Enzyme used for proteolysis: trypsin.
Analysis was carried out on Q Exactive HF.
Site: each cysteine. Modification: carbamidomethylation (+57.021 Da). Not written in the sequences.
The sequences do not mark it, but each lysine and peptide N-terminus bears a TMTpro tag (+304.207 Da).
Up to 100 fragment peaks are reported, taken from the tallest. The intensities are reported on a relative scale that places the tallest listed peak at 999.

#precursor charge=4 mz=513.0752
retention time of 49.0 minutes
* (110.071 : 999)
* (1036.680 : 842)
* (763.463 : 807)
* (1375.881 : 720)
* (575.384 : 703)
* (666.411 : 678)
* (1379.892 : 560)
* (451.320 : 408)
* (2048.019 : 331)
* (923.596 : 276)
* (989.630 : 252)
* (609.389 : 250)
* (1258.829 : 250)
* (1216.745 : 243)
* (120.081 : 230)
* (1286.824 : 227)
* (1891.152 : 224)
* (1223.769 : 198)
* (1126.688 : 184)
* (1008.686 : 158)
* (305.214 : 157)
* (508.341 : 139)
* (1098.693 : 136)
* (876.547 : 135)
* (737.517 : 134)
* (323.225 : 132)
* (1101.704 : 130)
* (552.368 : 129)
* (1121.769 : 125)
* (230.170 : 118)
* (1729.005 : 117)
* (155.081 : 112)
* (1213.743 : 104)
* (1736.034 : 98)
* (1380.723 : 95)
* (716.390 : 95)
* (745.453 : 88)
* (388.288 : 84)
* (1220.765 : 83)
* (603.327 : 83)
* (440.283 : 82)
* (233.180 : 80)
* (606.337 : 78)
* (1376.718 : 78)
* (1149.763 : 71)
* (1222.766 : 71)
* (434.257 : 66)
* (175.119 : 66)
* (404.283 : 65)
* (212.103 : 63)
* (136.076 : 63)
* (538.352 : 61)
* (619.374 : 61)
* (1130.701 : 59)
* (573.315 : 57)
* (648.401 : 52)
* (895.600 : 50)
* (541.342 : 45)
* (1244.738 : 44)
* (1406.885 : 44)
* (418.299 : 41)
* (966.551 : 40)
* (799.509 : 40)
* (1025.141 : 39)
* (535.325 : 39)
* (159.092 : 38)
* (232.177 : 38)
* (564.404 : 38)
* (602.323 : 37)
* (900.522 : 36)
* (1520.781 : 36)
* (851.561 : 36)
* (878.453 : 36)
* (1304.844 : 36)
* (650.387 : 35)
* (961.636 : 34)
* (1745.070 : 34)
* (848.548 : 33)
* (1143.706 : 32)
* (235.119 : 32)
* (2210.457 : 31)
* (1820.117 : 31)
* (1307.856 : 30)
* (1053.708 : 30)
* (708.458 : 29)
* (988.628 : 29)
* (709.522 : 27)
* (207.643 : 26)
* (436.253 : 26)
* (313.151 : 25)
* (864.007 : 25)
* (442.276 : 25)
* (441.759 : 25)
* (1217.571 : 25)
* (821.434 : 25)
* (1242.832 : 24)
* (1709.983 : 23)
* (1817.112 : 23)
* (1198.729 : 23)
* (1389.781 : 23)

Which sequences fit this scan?
KWLLHPGGTK
Estimated confidence: very strong

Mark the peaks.
y1 = 451.32, y2 = 552.37, y3 = 609.39, y4 = 666.41, y5 = 763.46, y6 = 900.52, y8 = 1126.69, b1 = 737.52, b2 = 923.60, b3 = 1036.68, b4 = 1149.76, b4²⁺ = 575.38, b5 = 1286.82, y4-H2O = 648.40, y5-H2O = 745.45, y6-H2O²⁺ = 441.76, a1 = 709.52, a2 = 895.60, a3 = 1008.69, a4 = 1121.77, a5 = 1258.83, prec²⁺ = 1025.14, int(PG) = 155.08, int(PGG) = 212.10, int(HP) = 235.12, int(PGGT) = 313.15, immonium H = 110.07, immonium W = 159.09, intact tag = 305.21

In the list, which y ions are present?
y1, y2, y3, y4, y5, y6 and y8.